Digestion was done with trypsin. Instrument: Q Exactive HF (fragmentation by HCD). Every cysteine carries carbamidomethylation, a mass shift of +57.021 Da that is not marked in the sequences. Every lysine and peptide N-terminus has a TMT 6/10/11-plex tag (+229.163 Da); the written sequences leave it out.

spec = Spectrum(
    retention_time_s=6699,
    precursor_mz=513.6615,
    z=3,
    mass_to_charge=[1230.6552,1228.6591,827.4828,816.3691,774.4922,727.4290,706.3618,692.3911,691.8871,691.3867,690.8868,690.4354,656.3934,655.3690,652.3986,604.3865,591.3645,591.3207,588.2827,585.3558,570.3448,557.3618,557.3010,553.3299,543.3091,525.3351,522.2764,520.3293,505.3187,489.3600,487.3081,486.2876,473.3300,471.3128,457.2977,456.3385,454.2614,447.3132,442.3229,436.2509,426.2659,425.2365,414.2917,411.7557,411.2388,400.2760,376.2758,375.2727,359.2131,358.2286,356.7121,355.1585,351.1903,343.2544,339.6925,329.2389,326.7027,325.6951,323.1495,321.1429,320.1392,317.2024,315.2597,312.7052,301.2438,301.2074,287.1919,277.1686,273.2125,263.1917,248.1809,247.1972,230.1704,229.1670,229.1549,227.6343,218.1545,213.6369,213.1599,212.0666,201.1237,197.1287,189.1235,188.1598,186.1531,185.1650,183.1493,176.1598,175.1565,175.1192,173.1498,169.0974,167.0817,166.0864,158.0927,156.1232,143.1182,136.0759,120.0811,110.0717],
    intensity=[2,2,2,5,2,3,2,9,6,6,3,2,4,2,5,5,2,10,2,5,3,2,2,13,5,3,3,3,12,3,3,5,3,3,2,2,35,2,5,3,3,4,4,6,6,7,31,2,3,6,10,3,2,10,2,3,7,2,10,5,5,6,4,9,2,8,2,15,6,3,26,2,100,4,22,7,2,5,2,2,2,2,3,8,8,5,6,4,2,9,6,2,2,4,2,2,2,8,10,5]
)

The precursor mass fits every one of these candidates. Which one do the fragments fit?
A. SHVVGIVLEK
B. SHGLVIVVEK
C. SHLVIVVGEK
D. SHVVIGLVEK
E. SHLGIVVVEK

Option D: SHVVIGLVEK.

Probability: 99%
Peaks accounted for: [(230.17, "cleaved tag"), (454.26, "b2"), (376.28, "y1"), (277.17, "b3++"), (553.33, "b3"), (505.32, "y2"), (326.70, "b4++"), (227.63, "b2++"), (317.20, "b1"), (411.76, "b6++"), (110.07, "Imm-H"), (652.40, "b4"), (604.39, "y3"), (487.31, "y2-H2O"), (426.27, "a2"), (436.25, "b2-H2O"), (525.34, "a3"), (774.49, "y5")]